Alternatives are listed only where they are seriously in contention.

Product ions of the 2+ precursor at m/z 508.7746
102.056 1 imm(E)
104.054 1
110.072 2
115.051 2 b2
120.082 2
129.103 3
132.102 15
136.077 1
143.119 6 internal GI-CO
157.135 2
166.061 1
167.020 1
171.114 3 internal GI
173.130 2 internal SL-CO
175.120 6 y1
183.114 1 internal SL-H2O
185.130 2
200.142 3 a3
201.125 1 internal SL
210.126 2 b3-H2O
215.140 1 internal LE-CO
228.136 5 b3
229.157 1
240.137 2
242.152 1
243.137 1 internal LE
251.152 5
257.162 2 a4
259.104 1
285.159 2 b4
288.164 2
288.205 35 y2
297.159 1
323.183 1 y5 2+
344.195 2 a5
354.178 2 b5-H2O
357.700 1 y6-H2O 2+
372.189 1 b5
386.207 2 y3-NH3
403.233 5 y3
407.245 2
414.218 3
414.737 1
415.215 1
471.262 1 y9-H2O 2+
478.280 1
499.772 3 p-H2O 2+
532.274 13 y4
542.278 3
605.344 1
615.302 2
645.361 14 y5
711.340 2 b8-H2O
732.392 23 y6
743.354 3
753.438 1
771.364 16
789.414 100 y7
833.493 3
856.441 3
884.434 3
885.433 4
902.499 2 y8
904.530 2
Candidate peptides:
1. GGIGSLEDIR	0.99
PTMs: none
Mass error: +4.7 ppm
Explained intensity: 72%
Bond coverage: 8 of 9
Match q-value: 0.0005

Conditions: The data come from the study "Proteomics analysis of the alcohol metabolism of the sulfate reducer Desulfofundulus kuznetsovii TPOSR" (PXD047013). The sample is from Desulfofundulus sp. TPOSR. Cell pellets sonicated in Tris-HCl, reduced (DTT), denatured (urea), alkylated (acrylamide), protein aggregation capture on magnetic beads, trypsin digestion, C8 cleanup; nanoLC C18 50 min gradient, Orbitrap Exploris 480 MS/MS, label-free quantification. Conditions of this sample: strain: TPOSR (DSM 110707); genome: GCF_011393055.1; material: cells; treatment: methanol (20 mM) as electron donor; time: mid-exponential phase. The sample was digested using trypsin. Recorded with HCD fragmentation (instrument: Orbitrap Exploris 480).